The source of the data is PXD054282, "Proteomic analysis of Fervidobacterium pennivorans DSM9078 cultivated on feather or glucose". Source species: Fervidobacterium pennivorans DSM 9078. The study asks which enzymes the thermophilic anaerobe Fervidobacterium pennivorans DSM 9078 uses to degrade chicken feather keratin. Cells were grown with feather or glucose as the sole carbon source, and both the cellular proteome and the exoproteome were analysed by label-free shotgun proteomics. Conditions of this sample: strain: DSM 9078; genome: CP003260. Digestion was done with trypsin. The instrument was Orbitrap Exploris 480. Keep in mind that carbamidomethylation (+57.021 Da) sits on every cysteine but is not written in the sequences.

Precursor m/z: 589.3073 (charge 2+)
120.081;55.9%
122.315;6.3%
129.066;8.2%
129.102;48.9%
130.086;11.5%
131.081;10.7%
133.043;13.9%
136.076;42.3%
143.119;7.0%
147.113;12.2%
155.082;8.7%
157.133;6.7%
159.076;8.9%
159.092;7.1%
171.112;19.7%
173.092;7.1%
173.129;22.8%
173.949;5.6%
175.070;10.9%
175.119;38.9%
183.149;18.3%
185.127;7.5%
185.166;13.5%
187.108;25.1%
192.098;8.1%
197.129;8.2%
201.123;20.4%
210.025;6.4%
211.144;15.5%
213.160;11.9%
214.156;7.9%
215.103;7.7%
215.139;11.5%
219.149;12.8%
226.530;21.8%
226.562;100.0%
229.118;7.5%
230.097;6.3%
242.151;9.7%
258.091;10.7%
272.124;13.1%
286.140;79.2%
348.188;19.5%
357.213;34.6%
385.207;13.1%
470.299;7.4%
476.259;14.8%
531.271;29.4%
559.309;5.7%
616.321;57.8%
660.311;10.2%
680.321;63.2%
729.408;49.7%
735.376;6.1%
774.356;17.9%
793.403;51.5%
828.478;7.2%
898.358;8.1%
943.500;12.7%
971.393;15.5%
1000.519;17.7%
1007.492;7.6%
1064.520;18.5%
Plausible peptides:
1. LGDVLGM(ox)GLMR	0.95
Modifications: oxidation on M7
Formula: C49H88N14O15S2
Calculated mass: 1176.5995 Da
Error: +0.5 ppm
Bonds covered: 7 of 10
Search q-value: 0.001
Source protein: Ornithine/acetylornithine aminotransferase (Ferpe_0315, H9UAB3)
Taxon: Fervidobacterium pennivorans
Residues whose order the peaks leave open: G6-M7, G8-M10
Annotation:
143.12,a2
171.11,b2
175.12,y1
272.12,internal-GDV
286.14,b3
357.21,a4
385.21,b4
476.26,y4
616.32,y6-CH4SO
680.32,y6
729.41,y7-CH4SO
793.40,y7
828.48,y8-CH4SO
943.50,y9-CH4SO
1000.52,y10-CH4SO
1007.49,y9
1064.52,y10